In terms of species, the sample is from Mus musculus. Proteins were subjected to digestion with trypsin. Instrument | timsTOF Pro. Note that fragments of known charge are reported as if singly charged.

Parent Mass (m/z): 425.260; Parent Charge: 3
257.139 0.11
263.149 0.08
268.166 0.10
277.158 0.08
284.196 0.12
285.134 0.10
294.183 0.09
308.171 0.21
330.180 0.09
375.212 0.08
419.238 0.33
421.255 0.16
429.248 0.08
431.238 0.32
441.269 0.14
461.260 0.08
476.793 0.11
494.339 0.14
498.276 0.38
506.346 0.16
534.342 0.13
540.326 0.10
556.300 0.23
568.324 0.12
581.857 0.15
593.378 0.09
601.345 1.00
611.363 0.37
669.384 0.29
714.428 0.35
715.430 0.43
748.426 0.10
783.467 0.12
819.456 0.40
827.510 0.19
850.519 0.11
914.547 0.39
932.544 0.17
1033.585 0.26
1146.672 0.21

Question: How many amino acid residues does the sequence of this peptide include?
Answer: 11 residues long.

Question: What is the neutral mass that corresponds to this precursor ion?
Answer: The calculation (m/z − 1.00728) × 3 returns 1272.758 Da.

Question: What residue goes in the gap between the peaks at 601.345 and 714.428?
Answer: A residue mass of 113.084, that of leucine or isoleucine (L/I), matches the observed gap of 113.083.

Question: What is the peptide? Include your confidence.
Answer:
1. LVFSLIGLHFK	99%

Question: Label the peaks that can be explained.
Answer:
* 601.35 = y5
* 914.55 = y8
* 714.43 = y6
* 431.24 = y3
* 308.17 = GLH internal
* 827.51 = y7
* 421.26 = IGLH internal
* 284.20 = LIG internal
* 294.18 = y2
* 277.16 = y2-NH3
* 429.25 = b4-H2O

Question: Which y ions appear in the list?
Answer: y2, y3, y5, y6, y7 and y8.

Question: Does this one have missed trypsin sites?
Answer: Count: 0.